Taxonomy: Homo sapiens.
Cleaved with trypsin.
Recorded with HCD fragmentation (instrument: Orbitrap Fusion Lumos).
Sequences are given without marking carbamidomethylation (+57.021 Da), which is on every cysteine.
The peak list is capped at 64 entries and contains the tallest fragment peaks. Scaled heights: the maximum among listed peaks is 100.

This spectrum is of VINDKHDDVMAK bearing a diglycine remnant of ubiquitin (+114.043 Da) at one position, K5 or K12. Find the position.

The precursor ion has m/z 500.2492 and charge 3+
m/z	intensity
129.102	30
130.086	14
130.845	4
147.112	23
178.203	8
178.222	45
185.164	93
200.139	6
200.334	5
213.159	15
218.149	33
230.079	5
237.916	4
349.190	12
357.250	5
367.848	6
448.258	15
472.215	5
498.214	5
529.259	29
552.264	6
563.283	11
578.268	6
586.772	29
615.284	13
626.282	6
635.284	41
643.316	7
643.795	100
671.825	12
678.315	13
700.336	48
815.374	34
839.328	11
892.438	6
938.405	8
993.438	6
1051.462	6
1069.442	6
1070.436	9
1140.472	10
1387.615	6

VINDK[GG]HDDVMAK, with K5 as the site. Fits K5, not K12: y1 at 147.112, y2 at 218.149 and y7 at 815.374.

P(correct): 0.99
Peaks accounted for: y1 = 147.112 | y2 = 218.149 | y3 = 349.190 | y4 = 448.258 | y5 = 563.283 | y6 = 678.315 | y7 = 815.374 | y8++ = 529.259 | y9++ = 586.772 | y10++ = 643.795 | y11++ = 700.336 | b2 = 213.159 | y1-H2O = 129.102 | y1-NH3 = 130.086 | y2-H2O = 200.139 | y9-NH3++ = 578.268 | y10-NH3++ = 635.284 | a2 = 185.164 | int ND = 230.079 | int NDK[GG] = 472.215